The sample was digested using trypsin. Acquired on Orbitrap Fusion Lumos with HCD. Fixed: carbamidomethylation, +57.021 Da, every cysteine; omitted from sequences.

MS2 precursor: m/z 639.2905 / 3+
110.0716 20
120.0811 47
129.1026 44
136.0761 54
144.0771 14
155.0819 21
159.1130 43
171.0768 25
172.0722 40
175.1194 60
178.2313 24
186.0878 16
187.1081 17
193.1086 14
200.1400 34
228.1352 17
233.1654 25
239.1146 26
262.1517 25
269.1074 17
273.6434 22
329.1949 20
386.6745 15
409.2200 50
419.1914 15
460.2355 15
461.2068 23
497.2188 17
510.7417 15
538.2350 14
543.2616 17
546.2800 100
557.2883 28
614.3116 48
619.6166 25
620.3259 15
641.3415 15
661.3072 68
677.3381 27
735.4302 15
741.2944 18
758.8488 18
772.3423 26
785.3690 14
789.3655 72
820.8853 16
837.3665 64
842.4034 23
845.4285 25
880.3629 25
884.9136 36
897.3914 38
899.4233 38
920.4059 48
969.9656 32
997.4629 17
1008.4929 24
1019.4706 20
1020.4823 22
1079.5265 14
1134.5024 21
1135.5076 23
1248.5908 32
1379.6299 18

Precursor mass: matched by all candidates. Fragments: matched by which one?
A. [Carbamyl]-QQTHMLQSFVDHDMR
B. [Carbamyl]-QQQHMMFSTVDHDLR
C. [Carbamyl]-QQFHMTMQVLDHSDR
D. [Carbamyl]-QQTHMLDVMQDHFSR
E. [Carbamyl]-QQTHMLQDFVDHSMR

[Carbamyl]-QQTHMLDVMQDHFSR, choice D.

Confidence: 85%
Labelled peaks: 110.07: immonium H | 120.08: immonium F | 144.08: a1 | 172.07: b1 | 175.12: y1 | 262.15: y2 | 273.64: y4^2 | 386.67: y6-17^2 | 409.22: y3 | 497.22: internal HMLD | 538.24: b4 | 546.28: y4 | 661.31: y5 | 772.34: y6-17 | 789.37: y6 | 880.36: b7-17 | 897.39: b7 | 920.41: y7 | 1019.47: y8 | 1020.48: y8 iso1 | 1134.50: y9 | 1135.51: y9 iso1